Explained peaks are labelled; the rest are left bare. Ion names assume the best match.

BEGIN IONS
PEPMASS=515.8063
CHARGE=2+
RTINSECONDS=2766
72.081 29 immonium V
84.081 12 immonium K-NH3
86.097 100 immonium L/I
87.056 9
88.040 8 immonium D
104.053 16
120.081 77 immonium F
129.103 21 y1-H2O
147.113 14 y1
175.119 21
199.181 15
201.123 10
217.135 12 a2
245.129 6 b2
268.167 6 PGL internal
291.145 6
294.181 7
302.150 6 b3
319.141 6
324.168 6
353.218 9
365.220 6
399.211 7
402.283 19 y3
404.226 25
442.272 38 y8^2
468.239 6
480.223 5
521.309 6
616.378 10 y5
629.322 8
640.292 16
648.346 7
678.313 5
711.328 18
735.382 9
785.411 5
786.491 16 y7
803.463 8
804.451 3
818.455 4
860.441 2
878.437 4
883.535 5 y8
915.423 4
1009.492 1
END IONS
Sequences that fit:
* FPGLVDVRK [secure, 99%]
Formula: C48H79N13O12
Explained intensity: 60%
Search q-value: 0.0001
Protein: Hypermethylated in cancer 2 protein (Hic2, Q9JLZ6)
Location: 175-183
Residues the ladder does not order: V5-D6, V7-R8

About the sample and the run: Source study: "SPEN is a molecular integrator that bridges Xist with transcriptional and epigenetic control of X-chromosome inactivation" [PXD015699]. Origin (species): Mus musculus. Recorded for this sample: material: nuclear extract; extract: GFP-trap immunoprecipitate. Protease for the digest: trypsin. Mass spectrometer Q Exactive HF-X, fragmentation HCD.